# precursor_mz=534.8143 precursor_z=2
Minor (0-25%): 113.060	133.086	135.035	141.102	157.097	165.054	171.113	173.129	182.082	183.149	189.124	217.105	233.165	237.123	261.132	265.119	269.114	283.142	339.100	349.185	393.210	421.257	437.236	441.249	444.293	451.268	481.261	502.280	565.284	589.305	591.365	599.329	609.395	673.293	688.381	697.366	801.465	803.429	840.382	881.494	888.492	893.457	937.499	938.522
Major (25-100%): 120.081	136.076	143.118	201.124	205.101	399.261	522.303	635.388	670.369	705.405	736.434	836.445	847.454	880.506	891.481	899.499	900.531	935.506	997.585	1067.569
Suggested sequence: APPGHPLPLGL
Certainty: almost certain
Could also be: none in contention
PTMs: none; Error: +1.2 ppm; Intensity explained: 19%; Bonds covered: 5 of 10; From protein: Nuclear receptor corepressor 2 (NCOR2, Q9Y618); Residues: 1078-1088; Measured neutral mass: 1067.614 Da
Peaks accounted for:
- a2, 141.102
- y2, 189.124
- y4, 399.261
- y6, 609.395
- b7, 670.369
- b9, 880.506
- y9, 900.531
- y10, 997.585
Probably co-isolated: AVYTIALRY, 2+, precursor 535.31. Ions: b2 171.113, y1 182.082, y3 451.268, y4 522.303, y5 635.388, y6 736.434, y7 899.499

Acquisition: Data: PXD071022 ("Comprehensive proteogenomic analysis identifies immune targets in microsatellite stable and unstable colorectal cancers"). Organism: Homo sapiens. Experimental condition: material: primary tumor tissue (colon); clinical group: colorectal adenocarcinoma; extract: HLA class I peptides (W6/32 immunoprecipitation). There was no protease digestion in this experiment. What were the spectra measured on? Orbitrap Ascend.